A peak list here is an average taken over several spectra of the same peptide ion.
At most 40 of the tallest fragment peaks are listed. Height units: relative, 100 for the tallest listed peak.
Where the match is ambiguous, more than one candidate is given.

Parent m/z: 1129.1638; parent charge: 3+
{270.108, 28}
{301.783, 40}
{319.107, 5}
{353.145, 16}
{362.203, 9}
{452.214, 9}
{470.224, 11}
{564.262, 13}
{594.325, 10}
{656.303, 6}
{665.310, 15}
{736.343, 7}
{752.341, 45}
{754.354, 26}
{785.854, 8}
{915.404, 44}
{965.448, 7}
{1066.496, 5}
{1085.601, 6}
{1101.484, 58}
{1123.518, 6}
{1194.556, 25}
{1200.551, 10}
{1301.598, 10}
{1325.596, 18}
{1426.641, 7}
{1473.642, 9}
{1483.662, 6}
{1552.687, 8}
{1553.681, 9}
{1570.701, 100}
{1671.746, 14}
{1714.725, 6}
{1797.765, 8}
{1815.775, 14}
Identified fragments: {"y3": 362.203, "y5": 564.262, "y6": 665.310, "y7": 752.341, "y8": 915.404, "y9": 1101.484, "y10": 1200.551, "y11": 1301.598, "y13": 1473.642, "y14": 1570.701, "y14 2+": 785.854, "y15": 1671.746, "b5": 594.325, "b6": 754.354, "b8": 965.448, "b9": 1066.496, "b10": 1123.518, "b11": 1194.556, "b12": 1325.596, "b13": 1426.641, "b14": 1483.662, "b16": 1714.725, "b17": 1815.775, "y14-H2O": 1552.687, "y14-NH3": 1553.681, "b6-H2O": 736.343, "b17-H2O": 1797.765, "int(PGD)": 270.108, "int(TGC(cam))": 319.107, "int(PGDTV)": 470.224, "int(PGDTVW)": 656.303}
Putative peptide: ELTLHC(cam)PNTGAMTGC(cam)ATPGDTVWYSTSDNTK
Confidence: high, 99%
Mods: carbamidomethylation on C6 and carbamidomethylation on C15
Monoisotopic mass: 3384.4697 Da
Share of listed intensity explained: 88%
Bond coverage: 20 of 30
Protein's organism: Escherichia coli
Order taken from the database: E1-H5, P7-N8, C15-A16, G19-D20, S27-D28, N29-K31

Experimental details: In terms of species, the sample is from Escherichia coli. Frag. method: HCD.